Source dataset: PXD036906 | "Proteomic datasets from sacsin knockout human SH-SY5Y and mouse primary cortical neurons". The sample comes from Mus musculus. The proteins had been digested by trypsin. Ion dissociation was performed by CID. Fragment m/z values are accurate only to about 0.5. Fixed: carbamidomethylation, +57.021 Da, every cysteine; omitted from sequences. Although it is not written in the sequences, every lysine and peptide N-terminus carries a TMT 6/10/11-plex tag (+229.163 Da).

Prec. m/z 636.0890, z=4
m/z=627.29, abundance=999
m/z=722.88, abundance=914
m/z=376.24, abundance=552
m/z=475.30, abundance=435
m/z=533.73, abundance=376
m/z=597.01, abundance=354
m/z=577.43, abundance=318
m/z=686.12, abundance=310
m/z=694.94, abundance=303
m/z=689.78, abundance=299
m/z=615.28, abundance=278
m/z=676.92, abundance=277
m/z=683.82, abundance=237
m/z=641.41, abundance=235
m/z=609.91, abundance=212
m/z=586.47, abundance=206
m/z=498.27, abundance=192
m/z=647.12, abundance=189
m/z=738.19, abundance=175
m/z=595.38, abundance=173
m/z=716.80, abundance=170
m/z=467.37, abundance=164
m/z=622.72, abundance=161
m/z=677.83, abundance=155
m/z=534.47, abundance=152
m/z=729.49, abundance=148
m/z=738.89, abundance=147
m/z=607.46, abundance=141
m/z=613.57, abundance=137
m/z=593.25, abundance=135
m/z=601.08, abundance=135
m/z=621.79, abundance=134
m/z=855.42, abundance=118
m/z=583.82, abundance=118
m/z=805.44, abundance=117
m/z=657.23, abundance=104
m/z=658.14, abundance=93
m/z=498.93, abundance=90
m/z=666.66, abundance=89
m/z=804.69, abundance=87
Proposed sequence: DTFPSAFASGAAQQTQTQVK
Confidence: 90%
Formula: C106[13C]8H179N27[15N]2O36
Monoisotopic mass: 2540.3277 Da
Intensity explained: 26%
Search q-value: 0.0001
From protein: Synergin gamma (Synrg, Q5SV85)
Organism: Mus musculus
Observed mass: 2540.327 Da
Ion assignments:
376.24 y1
475.30 y2
593.25 b3
597.01 b10-H2O^2
641.41 b11^2
666.66 y10^2
676.92 b12^2
694.94 y11^2
855.42 b15^2